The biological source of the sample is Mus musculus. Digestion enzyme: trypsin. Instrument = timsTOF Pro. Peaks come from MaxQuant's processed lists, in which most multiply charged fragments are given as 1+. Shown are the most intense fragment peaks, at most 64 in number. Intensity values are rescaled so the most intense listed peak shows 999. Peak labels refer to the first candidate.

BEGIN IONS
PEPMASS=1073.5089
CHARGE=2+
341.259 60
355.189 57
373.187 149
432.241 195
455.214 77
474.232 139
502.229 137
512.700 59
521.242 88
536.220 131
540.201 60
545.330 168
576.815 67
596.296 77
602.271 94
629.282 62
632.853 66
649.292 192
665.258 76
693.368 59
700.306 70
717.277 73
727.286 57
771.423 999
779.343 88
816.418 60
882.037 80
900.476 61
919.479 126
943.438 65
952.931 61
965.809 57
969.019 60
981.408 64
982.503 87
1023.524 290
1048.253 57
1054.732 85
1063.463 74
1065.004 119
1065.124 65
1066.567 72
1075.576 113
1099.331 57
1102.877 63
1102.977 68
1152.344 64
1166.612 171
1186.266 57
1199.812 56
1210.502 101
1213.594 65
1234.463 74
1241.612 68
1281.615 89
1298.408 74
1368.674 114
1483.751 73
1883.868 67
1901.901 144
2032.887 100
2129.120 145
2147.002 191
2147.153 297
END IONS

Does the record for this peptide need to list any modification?
No, there is none to report.

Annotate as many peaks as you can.
373.187 (b3) | 432.241 (y4) | 455.214 (internal-PEID) | 474.232 (a4) | 502.229 (b4) | 545.330 (y5) | 649.292 (b5) | 771.423 (y7) | 900.476 (y8-18) | 1065.004 (parent-17^2) | 1166.612 (y10) | 1210.502 (b10-18) | 1281.615 (y11) | 1368.674 (y12) | 1883.868 (y16-18) | 1901.901 (y16) | 2032.887 (y17)

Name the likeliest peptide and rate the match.
1. IMQEFESDTFFPEIDLGK 0.99

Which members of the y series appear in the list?
y4, y5, y7, y10, y11, y12, y16 and y17.

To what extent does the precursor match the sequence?
Theoretical m/z = 1073.5061, thus error = +2.6 ppm.

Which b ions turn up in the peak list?
b3, b4 and b5.

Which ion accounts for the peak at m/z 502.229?
m/z 502.229, ion b4, the first 4 residues (IMQE), charge 1+.